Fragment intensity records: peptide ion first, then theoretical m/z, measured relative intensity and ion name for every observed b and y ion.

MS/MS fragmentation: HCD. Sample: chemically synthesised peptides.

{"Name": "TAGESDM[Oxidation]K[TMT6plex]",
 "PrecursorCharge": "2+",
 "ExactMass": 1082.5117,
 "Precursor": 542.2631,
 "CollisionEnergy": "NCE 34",
 "ms2": [[173.0921, 749, "b(2)"], [230.1135, 519, "b(3)"], [359.1561, 90, "b(4)"], [363.1887, 549, "y(4)(2+)"], [376.2757, 779, "y(1)"], [456.2207, 80, "y(6)(2+)"], [491.7393, 50, "y(7)(2+)"], [523.3112, 599, "y(2)"], [638.3381, 559, "y(3)"], [725.3701, 999, "y(4)"], [854.4127, 60, "y(5)"], [911.4341, 350, "y(6)"]]}

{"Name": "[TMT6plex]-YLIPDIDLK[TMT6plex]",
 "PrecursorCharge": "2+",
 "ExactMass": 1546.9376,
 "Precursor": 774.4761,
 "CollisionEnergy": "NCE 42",
 "ms2": [[376.2757, 30, "y(1)"], [393.2336, 999, "b(1)"], [489.3598, 240, "y(2)"], [506.3176, 420, "b(2)"], [604.3867, 10, "y(3)"], [717.4708, 110, "y(4)"], [832.4977, 10, "y(5)"], [929.5505, 40, "y(6)"], [1042.6345, 200, "y(7)"], [1059.5924, 20, "b(7)"], [1155.7186, 30, "y(8)"]]}

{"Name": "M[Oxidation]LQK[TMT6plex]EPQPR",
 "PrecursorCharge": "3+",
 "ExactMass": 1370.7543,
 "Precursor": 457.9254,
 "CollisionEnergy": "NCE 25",
 "ms2": [[175.1190, 50, "y(1)"], [249.1452, 120, "y(4)(2+)"], [261.1267, 140, "b(2)"], [272.1717, 130, "y(2)"], [373.7253, 160, "b(4)(2+)"], [389.1853, 100, "b(3)"], [400.2303, 20, "y(3)"], [438.2466, 230, "b(5)(2+)"], [492.2954, 480, "y(6)(2+)"], [497.2831, 949, "y(4)"], [550.8022, 30, "b(7)(2+)"], [556.3247, 999, "y(7)(2+)"], [599.3286, 10, "b(8)(2+)"], [612.8668, 210, "y(8)(2+)"], [626.3256, 220, "y(5)"], [875.4858, 30, "b(5)"]]}

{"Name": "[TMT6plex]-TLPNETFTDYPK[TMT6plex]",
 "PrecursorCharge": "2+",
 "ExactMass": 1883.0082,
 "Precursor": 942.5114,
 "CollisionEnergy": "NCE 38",
 "ms2": [[331.2179, 979, "b(1)"], [376.2757, 330, "y(1)"], [444.3019, 729, "b(2)"], [473.3285, 999, "y(2)"], [541.3547, 10, "b(3)"], [636.3918, 579, "y(3)"], [655.3976, 70, "b(4)"], [751.4188, 70, "y(4)"], [784.4402, 140, "b(5)"], [852.4664, 110, "y(5)"], [885.4879, 90, "b(6)"], [999.5349, 70, "y(6)"], [1032.5563, 40, "b(7)"], [1100.5825, 50, "y(7)"], [1133.6040, 20, "b(8)"], [1229.6251, 30, "y(8)"], [1248.6310, 230, "b(9)"], [1343.6681, 20, "y(9)"], [1411.6943, 30, "b(10)"], [1440.7208, 90, "y(10)"], [1553.8049, 10, "y(11)"]]}

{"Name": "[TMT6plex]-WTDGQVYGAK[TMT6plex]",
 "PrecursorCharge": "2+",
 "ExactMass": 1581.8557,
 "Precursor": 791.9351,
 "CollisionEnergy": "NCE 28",
 "ms2": [[376.2757, 260, "y(1)"], [416.2495, 310, "b(1)"], [447.3128, 90, "y(2)"], [504.3343, 310, "y(3)"], [517.2972, 140, "b(2)"], [632.3242, 999, "b(3)"], [667.3976, 330, "y(4)"], [689.3456, 40, "b(4)"], [766.4661, 140, "y(5)"], [817.4042, 220, "b(5)"], [894.5247, 40, "y(6)"], [916.4726, 190, "b(6)"], [951.5461, 799, "y(7)"], [1066.5730, 140, "y(8)"], [1079.5359, 110, "b(7)"], [1136.5574, 40, "b(8)"], [1167.6207, 220, "y(9)"], [1207.5945, 80, "b(9)"]]}

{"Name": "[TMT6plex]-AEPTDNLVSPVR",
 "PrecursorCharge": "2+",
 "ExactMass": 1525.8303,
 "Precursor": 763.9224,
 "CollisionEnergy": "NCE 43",
 "ms2": [[175.1190, 649, "y(1)"], [274.1874, 20, "y(2)"], [301.2073, 819, "b(1)"], [371.2401, 270, "y(3)"], [430.2499, 999, "b(2)"], [458.2722, 200, "y(4)"], [527.3027, 50, "b(3)"], [557.3406, 100, "y(5)"], [628.3503, 120, "b(4)"], [670.4246, 90, "y(6)"], [743.3773, 579, "b(5)"], [784.4676, 869, "y(7)"], [857.4202, 609, "b(6)"], [899.4945, 70, "y(8)"], [970.5043, 240, "b(7)"], [1000.5422, 60, "y(9)"], [1069.5728, 60, "b(8)"], [1097.5950, 519, "y(10)"], [1156.6047, 40, "b(9)"], [1226.6376, 80, "y(11)"]]}

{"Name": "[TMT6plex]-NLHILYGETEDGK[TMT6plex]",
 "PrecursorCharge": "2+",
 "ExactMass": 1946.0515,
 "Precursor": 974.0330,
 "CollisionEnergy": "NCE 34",
 "ms2": [[344.2131, 450, "b(1)"], [376.2757, 220, "y(1)"], [433.2972, 999, "y(2)"], [457.2972, 529, "b(2)"], [548.3242, 200, "y(3)"], [594.3561, 969, "b(3)"], [677.3668, 130, "y(4)"], [707.4402, 679, "b(4)"], [745.8881, 40, "y(11)(2+)"], [778.4144, 260, "y(5)"], [820.5242, 430, "b(5)"], [907.4570, 80, "y(6)"], [964.4785, 490, "y(7)"], [983.5876, 180, "b(6)"], [1040.6090, 60, "b(7)"], [1127.5417, 380, "y(8)"], [1169.6516, 90, "b(8)"], [1240.6259, 569, "y(9)"], [1353.7100, 240, "y(10)"], [1490.7688, 180, "y(11)"], [1514.7688, 160, "b(11)"]]}

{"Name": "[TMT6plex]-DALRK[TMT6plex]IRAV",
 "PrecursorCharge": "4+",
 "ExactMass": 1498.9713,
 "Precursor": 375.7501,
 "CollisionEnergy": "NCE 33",
 "ms2": [[118.0863, 71, "y(1)"], [189.1234, 24, "y(2)"], [343.2133, 95, "b(4)(2+)"], [345.1971, 951, "b(1)"], [348.2306, 95, "b(5)(3+)"], [385.9344, 999, "y(8)(3+)"], [408.2869, 357, "y(5)(2+)"], [416.2343, 547, "b(2)"], [437.9590, 48, "b(7)(3+)"], [458.3085, 166, "y(4)"], [461.6381, 48, "b(8)(3+)"], [529.3184, 95, "b(3)"], [578.3843, 24, "b(6)(2+)"]]}

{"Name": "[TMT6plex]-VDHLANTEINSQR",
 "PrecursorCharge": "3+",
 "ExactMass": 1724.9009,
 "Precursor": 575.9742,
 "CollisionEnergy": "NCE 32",
 "ms2": [[175.1190, 70, "y(1)"], [291.1659, 639, "b(3)(2+)"], [303.1775, 20, "y(2)"], [329.2386, 20, "b(1)"], [347.7079, 410, "b(4)(2+)"], [383.2265, 300, "b(5)(2+)"], [390.2096, 60, "y(3)"], [440.2479, 220, "b(6)(2+)"], [444.2656, 340, "b(2)"], [490.7718, 70, "b(7)(2+)"], [504.2525, 220, "y(4)"], [555.2931, 110, "b(8)(2+)"], [581.3245, 999, "b(3)"], [611.8351, 10, "b(9)(2+)"], [617.3365, 310, "y(5)"], [694.4086, 100, "b(4)"], [746.3792, 220, "y(6)"], [765.4457, 60, "b(5)"], [847.4268, 210, "y(7)"], [879.4886, 30, "b(6)"], [961.4697, 360, "y(8)"], [1032.5068, 290, "y(9)"], [1145.5909, 20, "y(10)"]]}

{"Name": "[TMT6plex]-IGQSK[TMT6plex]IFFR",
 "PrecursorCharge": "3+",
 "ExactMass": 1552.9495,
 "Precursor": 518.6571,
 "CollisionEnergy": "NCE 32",
 "ms2": [[175.1190, 529, "y(1)"], [322.1874, 30, "y(2)"], [343.2543, 130, "b(1)"], [400.2757, 40, "b(2)"], [469.2558, 50, "y(3)"], [486.8158, 589, "b(5)(2+)"], [513.8185, 70, "y(6)(2+)"], [528.3343, 90, "b(3)"], [543.3578, 819, "b(6)(2+)"], [582.3398, 50, "y(4)"], [606.3585, 749, "y(8)(2+)"], [616.8920, 999, "b(7)(2+)"], [690.4262, 889, "b(8)(2+)"], [1211.7098, 50, "y(8)"]]}

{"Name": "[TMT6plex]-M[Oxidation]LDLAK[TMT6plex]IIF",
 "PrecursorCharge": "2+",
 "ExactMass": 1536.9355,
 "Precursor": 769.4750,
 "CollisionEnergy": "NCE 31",
 "ms2": [[279.1703, 20, "y(2)"], [377.2056, 250, "b(1)"], [490.2897, 100, "b(2)"], [573.8515, 430, "b(6)(2+)"], [605.3166, 350, "b(3)"], [630.3935, 839, "b(7)(2+)"], [686.9355, 999, "b(8)(2+)"], [718.4007, 90, "b(4)"], [749.5123, 210, "y(4)"], [789.4378, 90, "b(5)"], [820.5494, 200, "y(5)"], [933.6335, 569, "y(6)"], [1048.6604, 180, "y(7)"], [1161.7445, 190, "y(8)"]]}

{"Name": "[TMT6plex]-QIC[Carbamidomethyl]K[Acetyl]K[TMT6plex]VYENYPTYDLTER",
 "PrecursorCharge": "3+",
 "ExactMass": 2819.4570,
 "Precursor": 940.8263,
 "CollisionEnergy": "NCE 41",
 "ms2": [[175.1190, 759, "y(1)"], [304.1616, 100, "y(2)"], [358.2288, 999, "b(1)"], [405.2092, 100, "y(3)"], [471.3128, 300, "b(2)"], [518.2933, 899, "y(4)"], [579.8571, 350, "b(5)(2+)"], [629.3913, 190, "b(6)(2+)"], [631.3435, 140, "b(3)"], [633.3203, 100, "y(5)"], [710.9230, 80, "b(7)(2+)"], [775.4443, 130, "b(8)(2+)"], [796.3835, 50, "y(6)"], [801.4490, 200, "b(4)"], [832.4658, 170, "b(9)(2+)"], [897.4312, 30, "y(7)"], [913.9974, 30, "b(10)(2+)"], [994.4840, 210, "y(8)"], [1157.5474, 50, "y(9)"], [1271.5902, 70, "y(10)"], [1563.6962, 40, "y(12)"]]}

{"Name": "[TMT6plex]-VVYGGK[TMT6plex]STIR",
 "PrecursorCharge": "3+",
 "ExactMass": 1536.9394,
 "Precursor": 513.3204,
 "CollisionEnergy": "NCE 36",
 "ms2": [[175.1190, 749, "y(1)"], [288.2030, 50, "y(2)"], [329.2386, 490, "b(1)"], [389.2507, 40, "y(3)"], [428.3070, 500, "b(2)"], [445.7847, 50, "y(6)(2+)"], [474.2954, 140, "y(7)(2+)"], [476.2827, 70, "y(4)"], [531.8392, 460, "b(6)(2+)"], [555.8271, 420, "y(8)(2+)"], [575.3552, 450, "b(7)(2+)"], [591.3704, 210, "b(3)"], [605.3613, 999, "y(9)(2+)"], [625.8791, 869, "b(8)(2+)"], [648.3918, 80, "b(4)"], [682.4211, 470, "b(9)(2+)"], [705.4133, 110, "b(5)"], [890.5621, 30, "y(6)"], [947.5836, 190, "y(7)"], [1110.6469, 230, "y(8)"], [1209.7153, 180, "y(9)"]]}

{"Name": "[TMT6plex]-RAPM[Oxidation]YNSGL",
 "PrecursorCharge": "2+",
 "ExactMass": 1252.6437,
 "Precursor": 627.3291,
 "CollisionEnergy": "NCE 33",
 "ms2": [[132.1019, 314, "y(1)"], [189.1234, 314, "y(2)"], [276.1554, 441, "y(3)"], [351.2019, 279, "b(4)(2+)"], [386.2713, 441, "b(1)"], [390.1983, 151, "y(4)"], [432.7336, 174, "b(5)(2+)"], [457.3084, 395, "b(2)"], [489.7551, 871, "b(6)(2+)"], [533.2711, 999, "b(7)(2+)"], [553.2617, 232, "y(5)"], [561.7818, 987, "b(8)(2+)"], [701.3966, 139, "b(4)"], [797.3498, 105, "y(7)"], [864.4599, 81, "b(5)"], [868.3869, 70, "y(8)"], [978.5029, 128, "b(6)"]]}